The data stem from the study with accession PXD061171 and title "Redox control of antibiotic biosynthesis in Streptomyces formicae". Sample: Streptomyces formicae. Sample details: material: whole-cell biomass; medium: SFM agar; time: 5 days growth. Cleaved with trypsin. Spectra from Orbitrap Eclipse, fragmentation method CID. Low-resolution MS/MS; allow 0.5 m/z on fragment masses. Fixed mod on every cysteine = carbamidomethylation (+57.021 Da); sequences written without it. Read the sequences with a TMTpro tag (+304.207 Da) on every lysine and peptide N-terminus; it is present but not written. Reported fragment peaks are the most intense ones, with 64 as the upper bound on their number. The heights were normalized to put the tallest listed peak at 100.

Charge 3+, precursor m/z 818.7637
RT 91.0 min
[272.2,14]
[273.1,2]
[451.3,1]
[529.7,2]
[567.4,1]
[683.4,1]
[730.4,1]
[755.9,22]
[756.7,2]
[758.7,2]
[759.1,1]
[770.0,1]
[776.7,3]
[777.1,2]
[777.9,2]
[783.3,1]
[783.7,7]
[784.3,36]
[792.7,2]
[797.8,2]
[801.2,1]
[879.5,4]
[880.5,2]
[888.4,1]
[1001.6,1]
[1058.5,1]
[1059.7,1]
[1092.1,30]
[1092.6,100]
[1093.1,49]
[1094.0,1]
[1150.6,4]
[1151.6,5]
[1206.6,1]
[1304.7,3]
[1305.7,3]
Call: DFYTGIGFVPVHGPYLDPR
ID confidence: 0.90
Chemical formula: C111[13C]7H169N25[15N]2O30
Precursor error: -0.5 ppm
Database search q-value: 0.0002
Protein match: N-acetyltransferase domain-containing protein (KY5_0299c, A0A291Q1D5)
Protein positions: 147-165
Taxon: Streptomyces formicae
Measured neutral mass: 2453.269 Da
Fragment matches:
272.2	y2
784.3	y14²⁺
1092.1	b17²⁺
1150.6	y10
1304.7	b9
1305.7	b9+i